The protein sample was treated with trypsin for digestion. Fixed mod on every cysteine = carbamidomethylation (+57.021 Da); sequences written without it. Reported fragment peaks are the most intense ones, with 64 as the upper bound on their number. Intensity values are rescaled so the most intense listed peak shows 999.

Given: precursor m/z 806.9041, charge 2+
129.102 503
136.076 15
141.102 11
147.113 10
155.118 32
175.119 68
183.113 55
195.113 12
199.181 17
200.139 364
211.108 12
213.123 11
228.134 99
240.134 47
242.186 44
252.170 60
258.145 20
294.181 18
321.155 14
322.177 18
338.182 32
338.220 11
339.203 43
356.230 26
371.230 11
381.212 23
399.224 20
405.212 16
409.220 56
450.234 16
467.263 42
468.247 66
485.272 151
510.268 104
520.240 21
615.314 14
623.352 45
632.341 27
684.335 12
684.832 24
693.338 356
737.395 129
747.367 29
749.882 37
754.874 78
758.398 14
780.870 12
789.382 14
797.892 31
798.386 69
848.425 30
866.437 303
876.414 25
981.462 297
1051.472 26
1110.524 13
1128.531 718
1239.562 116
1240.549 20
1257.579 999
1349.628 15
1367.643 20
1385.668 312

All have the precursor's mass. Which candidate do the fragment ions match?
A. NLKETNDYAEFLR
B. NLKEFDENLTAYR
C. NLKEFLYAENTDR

The answer is B, NLKEFDENLTAYR. Matches among the b and y ions: 9 for A, 19 for B and 11 for C.

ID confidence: 0.99
Labelled peaks: [(136.08, "Imm-Y"), (175.12, "y1"), (200.14, "a2"), (211.11, "b2-NH3"), (228.13, "b2"), (240.13, "int. KE-H2O"), (242.19, "int. LK"), (258.15, "int. KE"), (321.16, "y2-NH3"), (338.18, "y2"), (338.22, "b3-H2O"), (339.20, "b3-NH3"), (356.23, "b3"), (371.23, "int. LKE"), (405.21, "int. KEF"), (409.22, "y3"), (467.26, "b4-H2O"), (468.25, "b4-NH3"), (485.27, "b4"), (510.27, "y4"), (520.24, "int. KEFD"), (615.31, "b5-NH3"), (623.35, "y5"), (632.34, "b5"), (684.34, "y11-H2O^2+"), (684.83, "y11-NH3^2+"), (693.34, "y11^2+"), (737.40, "y6"), (747.37, "b6"), (749.88, "y12^2+"), (797.89, "p-H2O^2+"), (798.39, "p-NH3^2+"), (848.43, "y7-H2O"), (866.44, "y7"), (876.41, "b7"), (981.46, "y8"), (1110.52, "y9-H2O"), (1128.53, "y9"), (1239.56, "y10-H2O"), (1240.55, "y10-NH3"), (1257.58, "y10"), (1385.67, "y11")]